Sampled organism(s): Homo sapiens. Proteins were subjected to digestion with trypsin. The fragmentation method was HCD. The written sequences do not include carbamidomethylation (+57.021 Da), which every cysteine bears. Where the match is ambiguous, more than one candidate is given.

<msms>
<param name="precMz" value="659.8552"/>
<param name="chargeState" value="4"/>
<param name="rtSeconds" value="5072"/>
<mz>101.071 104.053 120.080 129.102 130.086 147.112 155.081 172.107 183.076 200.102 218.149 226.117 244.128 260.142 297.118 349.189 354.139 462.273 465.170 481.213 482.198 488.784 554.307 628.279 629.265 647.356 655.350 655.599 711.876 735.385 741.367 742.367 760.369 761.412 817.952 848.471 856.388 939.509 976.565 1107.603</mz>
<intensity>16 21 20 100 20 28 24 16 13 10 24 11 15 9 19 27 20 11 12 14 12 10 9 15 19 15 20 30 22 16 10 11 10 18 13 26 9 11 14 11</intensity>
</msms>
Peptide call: QANGQFIDKLVESVMKLCLIMAK
Match confidence: 0.99
PTMs: only the fixed ones
Calculated mass: 2635.3900 Da
Mass error: +0.7 ppm
Intensity explained: 91%
Bonds covered: 14 of 22
Precursor neutral mass: 2635.392 Da
Fragment annotation: 147.11: y1 +K, 218.15: y2 +A, 349.19: y3 +M, 462.27: y4 +I, 735.39: y6 +CL, 848.47: y7 +L, 976.57: y8 +K, 488.78: y8++, 1107.60: y9 +M, 554.31: y9++, 647.36: y11++ +SV, 711.88: y12++ +E, 761.41: y13++ +V, 817.95: y14++ +L, 939.51: y16++ +DK, 200.10: b2 +QA, 129.10: y1-H2O, 130.09: y1-NH3, 183.08: b2-NH3, 297.12: b3-NH3, 354.14: b4-NH3, 481.21: b5-H2O, 482.20: b5-NH3, 628.28: b6-H2O, 629.27: b6-NH3, 741.37: b7-H2O, 856.39: b8-H2O, 101.07: a1, 172.11: a2, 655.35: p-H2O++++, 655.60: p-NH3++++, 244.13: DK internal, 260.14: MK internal, 104.05: immonium M, 120.08: immonium F